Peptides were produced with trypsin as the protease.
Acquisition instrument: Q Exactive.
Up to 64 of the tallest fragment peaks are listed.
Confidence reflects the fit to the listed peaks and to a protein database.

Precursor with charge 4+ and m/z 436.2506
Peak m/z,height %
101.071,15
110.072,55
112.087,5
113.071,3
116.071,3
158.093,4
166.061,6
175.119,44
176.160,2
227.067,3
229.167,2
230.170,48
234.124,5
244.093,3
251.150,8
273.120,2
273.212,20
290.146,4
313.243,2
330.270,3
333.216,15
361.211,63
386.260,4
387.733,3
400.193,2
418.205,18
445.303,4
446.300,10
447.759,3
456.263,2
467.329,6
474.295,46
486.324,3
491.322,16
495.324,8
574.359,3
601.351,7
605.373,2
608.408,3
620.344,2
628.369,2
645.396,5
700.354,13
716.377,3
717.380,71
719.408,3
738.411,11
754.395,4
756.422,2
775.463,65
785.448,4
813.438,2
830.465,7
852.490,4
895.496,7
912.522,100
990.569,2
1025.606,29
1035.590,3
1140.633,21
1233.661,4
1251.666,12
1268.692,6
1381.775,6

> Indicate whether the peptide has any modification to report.
Yes; a TMT 6/10/11-plex tag on the N-terminus and a TMT 6/10/11-plex tag on K7.

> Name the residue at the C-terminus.
Arginine, symbol R.

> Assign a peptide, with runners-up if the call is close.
{"[+229.1629]-MIQDLHK[+229.1629]QDR": 0.99}

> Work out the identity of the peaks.
101.071 imm. Q | 110.072 imm. H | 112.087 imm. R-NH3 | 158.093 y1-NH3+ | 175.119 y1+ | 230.170 tag ion | 244.093 internal-QD | 251.150 internal-LH | 273.120 y2-NH3+ | 290.146 y2+ | 333.216 a1+ | 361.211 b1+ | 400.193 y3-H2O+ | 418.205 y3+ | 446.300 a2+ | 447.759 y5-H2O++ | 467.329 internal-HK[+229.1629]-CO | 474.295 b2+ | 486.324 internal-K[+229.1629]Q | 495.324 internal-HK[+229.1629] | 574.359 a3+ | 601.351 internal-K[+229.1629]QD | 608.408 internal-LHK[+229.1629] | 700.354 b4-NH3+ | 717.380 b4+ | 738.411 internal-HK[+229.1629]QD | 775.463 y4+ | 813.438 b5-NH3+ | 830.465 b5+ | 895.496 y5-NH3+ | 912.522 y5+ | 1025.606 y6+ | 1140.633 y7+ | 1251.666 y8-NH3+ | 1268.692 y8+ | 1381.775 y9+

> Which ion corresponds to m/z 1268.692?
m/z 1268.692 corresponds to y8+, i.e. the last 8 residues (QDLHKQDR), charge 1+.

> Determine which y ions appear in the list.
y1, y2, y3, y4, y5, y6, y7, y8 and y9.

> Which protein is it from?
Ribosome-binding factor A (rbfA, P65966), residues 107 to 116.